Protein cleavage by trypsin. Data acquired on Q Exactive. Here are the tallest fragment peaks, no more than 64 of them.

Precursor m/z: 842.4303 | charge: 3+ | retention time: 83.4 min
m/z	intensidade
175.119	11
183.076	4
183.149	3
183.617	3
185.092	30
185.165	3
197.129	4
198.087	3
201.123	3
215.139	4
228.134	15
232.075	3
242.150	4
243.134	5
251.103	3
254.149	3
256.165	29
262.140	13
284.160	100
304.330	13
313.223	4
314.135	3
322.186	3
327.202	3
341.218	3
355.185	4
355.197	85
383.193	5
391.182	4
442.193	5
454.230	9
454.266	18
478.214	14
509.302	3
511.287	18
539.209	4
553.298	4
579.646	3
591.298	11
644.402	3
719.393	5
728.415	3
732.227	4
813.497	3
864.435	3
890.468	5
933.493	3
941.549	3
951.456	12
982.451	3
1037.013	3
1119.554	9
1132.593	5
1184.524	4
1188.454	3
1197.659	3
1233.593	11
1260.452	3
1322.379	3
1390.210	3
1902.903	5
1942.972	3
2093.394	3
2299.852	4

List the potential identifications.
- [+42.0106]-AAVAVGLPSEQNLNGEVDKLSEDK (prob. 0.99)

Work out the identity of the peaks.
* 185.09 = b2
* 201.12 = internal-LS
* 228.13 = internal-NL
* 242.15 = internal-AVA
* 256.17 = a3
* 262.14 = y2
* 284.16 = b3
* 314.14 = internal-PSE
* 327.20 = a4
* 341.22 = internal-AVAV
* 355.20 = b4
* 391.18 = y3
* 442.19 = internal-PSEQ
* 454.27 = b5
* 478.21 = y4
* 511.29 = b6
* 591.30 = y5
* 719.39 = y6
* 933.49 = y8
* 951.46 = y17++
* 1119.55 = y10
* 1233.59 = y11

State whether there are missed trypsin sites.
n = 1; after K19.

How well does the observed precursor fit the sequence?
A theoretical m/z of 842.4292 puts the error at +1.3 ppm.

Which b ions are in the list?
b2, b3, b4, b5 and b6.

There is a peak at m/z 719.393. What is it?
That peak, m/z 719.393, is y6: the last 6 residues (KLSEDK), charge 1+.